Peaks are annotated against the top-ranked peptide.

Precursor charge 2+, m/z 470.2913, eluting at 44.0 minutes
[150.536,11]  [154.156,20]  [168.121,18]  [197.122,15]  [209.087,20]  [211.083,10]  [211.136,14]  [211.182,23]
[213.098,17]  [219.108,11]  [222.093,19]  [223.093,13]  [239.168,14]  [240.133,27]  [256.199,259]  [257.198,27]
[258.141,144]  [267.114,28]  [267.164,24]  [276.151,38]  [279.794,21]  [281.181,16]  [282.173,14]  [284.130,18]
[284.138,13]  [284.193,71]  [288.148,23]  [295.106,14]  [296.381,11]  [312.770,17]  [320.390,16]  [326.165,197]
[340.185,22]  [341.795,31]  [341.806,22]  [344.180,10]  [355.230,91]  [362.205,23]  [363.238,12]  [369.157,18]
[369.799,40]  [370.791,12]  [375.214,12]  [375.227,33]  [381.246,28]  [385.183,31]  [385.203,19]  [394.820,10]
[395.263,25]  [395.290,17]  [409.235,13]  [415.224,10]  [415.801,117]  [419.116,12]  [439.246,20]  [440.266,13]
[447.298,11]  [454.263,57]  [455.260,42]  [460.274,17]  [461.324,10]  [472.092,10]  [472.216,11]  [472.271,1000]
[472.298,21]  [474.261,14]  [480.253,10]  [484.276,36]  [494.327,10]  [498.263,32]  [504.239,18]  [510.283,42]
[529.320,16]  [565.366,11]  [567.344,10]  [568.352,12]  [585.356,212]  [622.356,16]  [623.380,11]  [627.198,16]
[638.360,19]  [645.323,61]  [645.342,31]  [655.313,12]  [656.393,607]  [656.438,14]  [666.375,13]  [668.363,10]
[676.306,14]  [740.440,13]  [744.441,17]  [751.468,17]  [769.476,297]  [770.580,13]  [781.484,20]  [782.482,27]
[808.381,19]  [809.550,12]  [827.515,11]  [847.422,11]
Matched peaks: a(2) = 256.199; y(2)-H2O = 258.141; y(2) = 276.151; b(2) = 284.193; b(3) = 355.230; y(3) = 375.227; int AIPV = 381.246; int LAIP = 395.263; y(4)-H2O = 454.263; y(4) = 472.271; b(5) = 565.366; y(5)-H2O = 567.344; y(5) = 585.356; y(6) = 656.393; y(7)-H2O = 751.468; y(7) = 769.476
Possible identities:
#1 (cam)-LLAIPVEK: fairly confident
Mods: carbamidomethylation on the N-terminus | Chemical formula: C44H78N10O12 | Theoretical neutral mass: 938.5801 Da | Mass error: -12.8 ppm | Explained intensity: 62% | Bonds covered: 6 of 7 | Protein: WD repeat and HMG-box DNA-binding protein 1 (WDHD1, O75717) | Protein positions: 201-208 | Precursor neutral mass: 938.568 Da

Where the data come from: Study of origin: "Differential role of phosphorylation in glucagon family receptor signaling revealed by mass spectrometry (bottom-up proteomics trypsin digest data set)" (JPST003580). Taxonomy: Homo sapiens. The protease used was trypsin.